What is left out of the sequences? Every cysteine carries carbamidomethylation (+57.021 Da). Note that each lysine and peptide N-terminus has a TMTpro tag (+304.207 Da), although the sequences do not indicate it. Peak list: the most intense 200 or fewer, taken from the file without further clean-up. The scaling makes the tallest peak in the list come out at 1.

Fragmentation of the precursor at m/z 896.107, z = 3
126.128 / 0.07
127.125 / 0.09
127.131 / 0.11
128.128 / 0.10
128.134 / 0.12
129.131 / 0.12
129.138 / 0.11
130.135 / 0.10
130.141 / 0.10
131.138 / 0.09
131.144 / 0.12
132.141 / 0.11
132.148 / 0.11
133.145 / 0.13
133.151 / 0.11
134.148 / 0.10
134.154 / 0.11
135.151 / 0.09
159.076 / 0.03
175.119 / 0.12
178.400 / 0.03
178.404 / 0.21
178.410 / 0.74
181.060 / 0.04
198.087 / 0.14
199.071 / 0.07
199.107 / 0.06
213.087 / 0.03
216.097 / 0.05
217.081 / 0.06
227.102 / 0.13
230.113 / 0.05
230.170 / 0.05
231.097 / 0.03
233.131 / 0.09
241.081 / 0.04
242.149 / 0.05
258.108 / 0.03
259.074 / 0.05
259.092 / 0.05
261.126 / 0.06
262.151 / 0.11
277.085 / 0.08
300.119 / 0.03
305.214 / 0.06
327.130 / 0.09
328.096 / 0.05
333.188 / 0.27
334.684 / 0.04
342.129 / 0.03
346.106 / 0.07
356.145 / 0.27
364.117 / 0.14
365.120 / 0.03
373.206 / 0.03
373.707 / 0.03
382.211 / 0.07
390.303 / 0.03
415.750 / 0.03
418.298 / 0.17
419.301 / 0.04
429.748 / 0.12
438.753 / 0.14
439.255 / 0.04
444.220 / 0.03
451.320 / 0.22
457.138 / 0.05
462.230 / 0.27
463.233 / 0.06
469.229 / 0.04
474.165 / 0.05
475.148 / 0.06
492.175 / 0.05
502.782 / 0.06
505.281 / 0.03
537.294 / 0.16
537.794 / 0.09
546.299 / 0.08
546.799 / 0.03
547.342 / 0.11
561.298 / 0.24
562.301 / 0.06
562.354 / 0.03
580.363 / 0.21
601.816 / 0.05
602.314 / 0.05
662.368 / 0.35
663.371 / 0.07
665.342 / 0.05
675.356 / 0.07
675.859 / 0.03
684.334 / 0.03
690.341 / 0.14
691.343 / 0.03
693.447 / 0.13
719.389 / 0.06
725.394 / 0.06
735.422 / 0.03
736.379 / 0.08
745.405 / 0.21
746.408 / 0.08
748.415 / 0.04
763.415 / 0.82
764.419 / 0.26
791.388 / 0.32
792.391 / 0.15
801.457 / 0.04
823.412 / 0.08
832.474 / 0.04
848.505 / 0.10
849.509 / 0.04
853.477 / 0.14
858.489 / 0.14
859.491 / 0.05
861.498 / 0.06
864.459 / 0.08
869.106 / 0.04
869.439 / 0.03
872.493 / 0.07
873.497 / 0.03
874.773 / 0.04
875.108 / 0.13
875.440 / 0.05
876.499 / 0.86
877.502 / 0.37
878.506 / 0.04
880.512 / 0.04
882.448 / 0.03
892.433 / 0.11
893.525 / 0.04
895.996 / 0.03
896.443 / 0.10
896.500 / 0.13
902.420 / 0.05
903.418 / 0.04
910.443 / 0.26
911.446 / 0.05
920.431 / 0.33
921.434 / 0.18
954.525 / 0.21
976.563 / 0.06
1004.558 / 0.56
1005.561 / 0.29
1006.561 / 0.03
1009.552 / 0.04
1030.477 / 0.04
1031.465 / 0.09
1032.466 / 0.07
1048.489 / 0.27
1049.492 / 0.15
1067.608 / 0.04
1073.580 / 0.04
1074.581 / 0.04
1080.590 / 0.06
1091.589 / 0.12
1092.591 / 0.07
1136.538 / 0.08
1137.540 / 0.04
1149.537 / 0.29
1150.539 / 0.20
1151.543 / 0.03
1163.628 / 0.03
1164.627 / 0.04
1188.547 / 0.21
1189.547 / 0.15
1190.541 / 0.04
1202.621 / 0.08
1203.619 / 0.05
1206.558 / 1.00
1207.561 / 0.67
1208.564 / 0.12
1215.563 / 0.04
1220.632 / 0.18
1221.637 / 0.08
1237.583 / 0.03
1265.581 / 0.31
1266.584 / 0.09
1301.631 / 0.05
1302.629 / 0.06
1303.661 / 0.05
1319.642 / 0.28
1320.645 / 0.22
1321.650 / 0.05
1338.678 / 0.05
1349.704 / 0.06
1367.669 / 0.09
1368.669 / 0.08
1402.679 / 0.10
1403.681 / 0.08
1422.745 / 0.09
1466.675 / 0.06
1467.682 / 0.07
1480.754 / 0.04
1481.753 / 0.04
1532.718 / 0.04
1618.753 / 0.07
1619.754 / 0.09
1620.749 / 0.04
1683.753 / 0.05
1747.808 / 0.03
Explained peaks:
ion	m/z
y1	175.119
y2	262.151
y3	333.188
y4	462.230
y5	561.298
y6	690.341
y7	791.388
y8	920.431
y9	1048.489
y10	1149.537
y11	1206.558
y12	1319.642
y13	1466.675
b1	418.298
b2	547.342
b3	662.368
b4	763.415
b5	876.499
b6	1004.558
b7	1091.589
b8	1220.632
b9	1367.669
b10	1480.754
y4-18	444.220
y8-18	902.420
y9-18	1030.477
y9-17	1031.465
y11-18	1188.547
y12-18	1301.631
y13-64	1402.679
y15-64	1618.753
b4-18	745.405
b5-18	858.489
b7-18	1073.580
b8-18	1202.621
b9-64	1303.661
a1	390.303
a4	735.422
a5	848.505
a6	976.563
precursor-64^3	874.773
int. GT	159.076
int. QS-18	198.087
int. DT-18	199.071
int. ET-18	213.087
int. QS	216.097
int. DT	217.081
int. TQ	230.113
int. ET	231.097
int. M[Oxidation]L-28	233.131
int. IQ	242.149
int. QE	258.108
int. EM[Oxidation]-18	259.074
int. M[Oxidation]L	261.126
int. EM[Oxidation]	277.085
int. SEM[Oxidation]-18	346.106
int. SEM[Oxidation]	364.117
int. QSEM[Oxidation]	492.175
intact tag	305.214
tag reporter	126.128
tag reporter	127.125
tag reporter	127.131
tag reporter	128.128
tag reporter	128.134
tag reporter	129.131
tag reporter	129.138
tag reporter	130.135
tag reporter	130.141
tag reporter	131.138
tag reporter	131.144
tag reporter	132.141
tag reporter	132.148
tag reporter	133.145
tag reporter	133.151
tag reporter	134.148
tag reporter	134.154
tag reporter	135.151
int. SEM[Oxidation]+i	365.120
b1+i	419.301
y4+i	463.233
y5+i	562.301
b3+i	663.371
y6+i	691.343
b4-18+i	746.408
b4+i	764.419
y7+i	792.391
a5+i	849.509
b5-18+i	859.491
b5+i	877.502
b5+2i	878.506
y8-18+i	903.418
y8+i	921.434
b6+i	1005.561
b6+2i	1006.561
y9-17+i	1032.466
y9+i	1049.492
b7-18+i	1074.581
b7+i	1092.591
y10+i	1150.539
y10+2i	1151.543
y11-18+i	1189.547
y11-18+2i	1190.541
b8-18+i	1203.619
y11+i	1207.561
y11+2i	1208.564
b8+i	1221.637
y12-18+i	1302.629
y12+i	1320.645
y12+2i	1321.650
b9+i	1368.669
y13-64+i	1403.681
y13+i	1467.682
b10+i	1481.753
y15-64+i	1619.754
y15-64+2i	1620.749
Candidate peptides: {"IEDTIQSEM[Oxidation]LGTQETEVEASR": "secure, 99%"}
Mods: oxidation on M9 | Chemical formula: C104[13C]7H185N27[15N]2O45S | Protein: EH domain-binding protein 1-like protein 1 (EHBP1L1, Q8N3D4) | Order not shown by the fragments: none

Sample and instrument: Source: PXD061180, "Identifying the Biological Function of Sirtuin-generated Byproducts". Species sampled: Homo sapiens. Sample details: strain: HCT116; material: cell lysate; extract: soluble fraction after 48-58 °C heat gradient; multiplexed treatments: water control, O-acetyl-ADP-ribose, ADP-ribose, nicotinamide, NAD, AMP (1 mM each). Proteolysis: trypsin. How were the spectra acquired? On Orbitrap Fusion Lumos, using HCD.